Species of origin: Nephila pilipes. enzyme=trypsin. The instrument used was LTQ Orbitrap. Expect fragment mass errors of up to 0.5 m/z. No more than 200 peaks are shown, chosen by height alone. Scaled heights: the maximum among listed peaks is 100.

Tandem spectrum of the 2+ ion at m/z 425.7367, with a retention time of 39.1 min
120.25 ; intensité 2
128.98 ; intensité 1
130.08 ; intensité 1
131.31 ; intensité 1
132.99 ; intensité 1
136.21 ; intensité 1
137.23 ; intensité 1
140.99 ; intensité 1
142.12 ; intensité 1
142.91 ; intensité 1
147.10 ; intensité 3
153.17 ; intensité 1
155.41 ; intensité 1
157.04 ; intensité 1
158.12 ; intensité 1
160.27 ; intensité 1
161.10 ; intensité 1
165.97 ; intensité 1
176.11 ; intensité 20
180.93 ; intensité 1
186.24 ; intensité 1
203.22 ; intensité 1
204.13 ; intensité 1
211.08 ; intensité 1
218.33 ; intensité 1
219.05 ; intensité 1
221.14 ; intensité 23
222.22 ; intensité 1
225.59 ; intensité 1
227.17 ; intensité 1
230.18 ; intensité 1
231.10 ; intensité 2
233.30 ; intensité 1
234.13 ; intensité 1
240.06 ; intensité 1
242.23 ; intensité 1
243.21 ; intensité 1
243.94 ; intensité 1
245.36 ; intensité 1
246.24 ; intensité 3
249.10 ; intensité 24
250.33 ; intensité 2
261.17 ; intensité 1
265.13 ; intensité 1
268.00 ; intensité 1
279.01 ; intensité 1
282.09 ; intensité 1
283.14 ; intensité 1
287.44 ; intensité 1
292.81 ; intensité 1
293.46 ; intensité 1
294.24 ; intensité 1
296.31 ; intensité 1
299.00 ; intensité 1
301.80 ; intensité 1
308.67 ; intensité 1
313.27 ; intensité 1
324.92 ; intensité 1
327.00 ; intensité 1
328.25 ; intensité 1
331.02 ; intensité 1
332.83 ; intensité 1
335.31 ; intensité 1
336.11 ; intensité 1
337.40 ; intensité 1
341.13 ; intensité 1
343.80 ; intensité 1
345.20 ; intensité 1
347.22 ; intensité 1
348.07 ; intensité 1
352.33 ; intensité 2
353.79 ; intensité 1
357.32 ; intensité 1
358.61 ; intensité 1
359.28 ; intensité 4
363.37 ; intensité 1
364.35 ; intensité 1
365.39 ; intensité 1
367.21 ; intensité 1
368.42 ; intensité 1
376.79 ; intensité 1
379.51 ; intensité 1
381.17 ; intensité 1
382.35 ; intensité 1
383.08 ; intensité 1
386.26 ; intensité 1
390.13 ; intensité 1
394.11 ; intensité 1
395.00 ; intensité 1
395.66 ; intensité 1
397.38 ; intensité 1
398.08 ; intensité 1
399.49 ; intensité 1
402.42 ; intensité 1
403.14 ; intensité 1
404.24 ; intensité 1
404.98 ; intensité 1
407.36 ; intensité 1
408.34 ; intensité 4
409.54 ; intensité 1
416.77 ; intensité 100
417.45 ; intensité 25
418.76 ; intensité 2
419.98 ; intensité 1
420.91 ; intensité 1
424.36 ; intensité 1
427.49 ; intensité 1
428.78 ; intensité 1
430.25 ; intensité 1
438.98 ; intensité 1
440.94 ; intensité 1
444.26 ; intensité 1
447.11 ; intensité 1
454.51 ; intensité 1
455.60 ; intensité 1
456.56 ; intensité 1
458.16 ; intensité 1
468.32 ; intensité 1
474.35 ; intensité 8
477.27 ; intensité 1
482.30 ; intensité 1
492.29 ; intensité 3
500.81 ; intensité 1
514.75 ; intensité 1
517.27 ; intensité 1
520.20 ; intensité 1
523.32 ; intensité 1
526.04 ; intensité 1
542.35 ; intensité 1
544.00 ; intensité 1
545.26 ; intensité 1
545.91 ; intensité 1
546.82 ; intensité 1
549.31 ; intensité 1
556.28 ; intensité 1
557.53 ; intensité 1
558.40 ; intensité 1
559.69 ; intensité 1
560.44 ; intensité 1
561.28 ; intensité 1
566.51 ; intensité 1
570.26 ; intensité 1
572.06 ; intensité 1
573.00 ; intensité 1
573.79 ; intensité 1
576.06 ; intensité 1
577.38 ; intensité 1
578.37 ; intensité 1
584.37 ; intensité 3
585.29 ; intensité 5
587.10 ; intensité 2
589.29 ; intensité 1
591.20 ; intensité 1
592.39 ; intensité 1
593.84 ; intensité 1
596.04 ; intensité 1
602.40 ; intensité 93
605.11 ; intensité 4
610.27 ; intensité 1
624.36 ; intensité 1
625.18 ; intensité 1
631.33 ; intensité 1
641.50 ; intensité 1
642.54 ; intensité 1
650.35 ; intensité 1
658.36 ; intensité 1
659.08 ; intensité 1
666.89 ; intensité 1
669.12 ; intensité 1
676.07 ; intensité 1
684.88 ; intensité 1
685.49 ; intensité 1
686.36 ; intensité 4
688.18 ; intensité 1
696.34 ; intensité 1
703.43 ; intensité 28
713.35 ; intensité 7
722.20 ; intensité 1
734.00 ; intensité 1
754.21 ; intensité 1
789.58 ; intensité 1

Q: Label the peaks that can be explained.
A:
m/z 147.10: y_1
m/z 246.24: y_2
m/z 474.35: y_4
m/z 602.40: y_5
m/z 703.43: y_6
m/z 249.10: b_2
m/z 492.29: b_4
m/z 584.37: y_5-H2O
m/z 585.29: y_5-NH3
m/z 221.14: a_2
m/z 416.77: precursor-H2O++

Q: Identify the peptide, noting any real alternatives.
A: FTQDIVK
Posterior probability: 99%
Alternative assignments: none in contention

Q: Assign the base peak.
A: m/z 416.77 is assigned as precursor-H2O++, that is, the whole peptide after loss of water.

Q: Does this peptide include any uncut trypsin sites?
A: Missed sites: 0.